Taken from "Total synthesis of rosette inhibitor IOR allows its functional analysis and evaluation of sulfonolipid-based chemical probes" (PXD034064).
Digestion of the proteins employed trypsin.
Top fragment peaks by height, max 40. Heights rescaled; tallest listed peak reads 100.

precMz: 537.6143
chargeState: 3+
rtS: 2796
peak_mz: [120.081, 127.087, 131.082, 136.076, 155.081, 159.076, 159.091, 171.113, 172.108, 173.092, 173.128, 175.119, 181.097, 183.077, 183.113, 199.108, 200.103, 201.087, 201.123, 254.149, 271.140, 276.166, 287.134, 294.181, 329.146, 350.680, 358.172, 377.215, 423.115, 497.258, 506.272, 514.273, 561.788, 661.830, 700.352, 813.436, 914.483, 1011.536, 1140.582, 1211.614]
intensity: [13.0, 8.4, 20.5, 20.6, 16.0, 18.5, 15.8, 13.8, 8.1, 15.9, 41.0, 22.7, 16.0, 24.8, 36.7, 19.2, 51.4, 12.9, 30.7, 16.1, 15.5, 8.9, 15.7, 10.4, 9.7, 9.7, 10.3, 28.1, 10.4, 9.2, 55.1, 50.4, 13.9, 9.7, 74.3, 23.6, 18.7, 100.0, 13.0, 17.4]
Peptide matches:
* LSAQAEPTIWHTTR (confidence 99%)
Modified residues: none; Formula: C71H111N21O22; Calculated mass: 1609.8213 Da; Precursor error: -0.1 ppm; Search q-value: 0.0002; Protein's organism: Salpingoeca rosetta; Neutral mass: 1609.821 Da; Stretches of unproven order: L1-S2, A3-Q4
Peak labels:
175.12  y1
276.17  y2
377.22  y3
514.27  y4
700.35  y5
350.68  y5²⁺
813.44  y6
914.48  y7
1011.54  y8
506.27  y8²⁺
1140.58  y9
1211.61  y10
201.12  b2
561.79  y9-H2O²⁺
661.83  y11-NH3²⁺
183.11  b2-H2O
254.15  b3-H2O
173.13  a2
131.08  int SA-CO
159.08  int SA
171.11  int PT-CO
172.11  int AQ-CO
173.09  int AE-CO
181.10  int PT-H2O
183.08  int AE-H2O
199.11  int PT
200.10  int AQ
201.09  int AE
271.14  int AQA
287.13  int SAQ
329.15  int QAE
358.17  int SAQA
159.09  Imm-W